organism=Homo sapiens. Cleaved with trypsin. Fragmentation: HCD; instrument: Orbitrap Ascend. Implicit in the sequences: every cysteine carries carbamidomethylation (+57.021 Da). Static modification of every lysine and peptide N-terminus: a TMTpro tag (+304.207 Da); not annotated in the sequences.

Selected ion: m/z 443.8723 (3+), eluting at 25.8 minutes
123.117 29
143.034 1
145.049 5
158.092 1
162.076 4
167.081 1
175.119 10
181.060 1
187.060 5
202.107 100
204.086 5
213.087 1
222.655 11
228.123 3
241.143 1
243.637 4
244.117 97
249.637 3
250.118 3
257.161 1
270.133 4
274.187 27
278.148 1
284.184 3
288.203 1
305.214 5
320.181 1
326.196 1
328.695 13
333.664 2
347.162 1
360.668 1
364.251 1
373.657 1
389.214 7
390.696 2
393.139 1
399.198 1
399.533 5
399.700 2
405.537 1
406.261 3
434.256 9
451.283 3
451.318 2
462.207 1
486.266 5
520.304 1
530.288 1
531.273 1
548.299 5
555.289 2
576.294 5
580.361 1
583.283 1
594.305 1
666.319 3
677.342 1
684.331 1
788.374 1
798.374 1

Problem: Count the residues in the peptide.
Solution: 8 residues long.

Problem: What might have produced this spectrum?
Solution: ENES[Phospho]PDVR
Estimated confidence: 0.99
Lower-ranked matches: none found

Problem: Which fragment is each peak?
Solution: 274.187 (y2) | 175.119 (y1) | 434.256 (b1) | 389.214 (y3) | 548.299 (b2) | 486.266 (y4) | 305.214 (whole tag) | 243.637 (y4++) | 406.261 (a1) | 555.289 (y5-H3PO4) | 158.092 (y1-NH3) | 684.331 (y6-H3PO4) | 257.161 (y2-NH3) | 278.148 (y5-H3PO4++) | 798.374 (y7-H3PO4) | 531.273 (b2-NH3) | 530.288 (b2-H2O) | 677.342 (b3) | 520.304 (a2)

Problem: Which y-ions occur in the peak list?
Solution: y1, y2, y3 and y4.

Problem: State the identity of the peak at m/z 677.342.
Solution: Ion: b3. m/z: 677.342. Corresponds to the first 3 residues (ENE), charge 1+.

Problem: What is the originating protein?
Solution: THO complex subunit 1 (THOC1, Q96FV9), residues 557 to 564.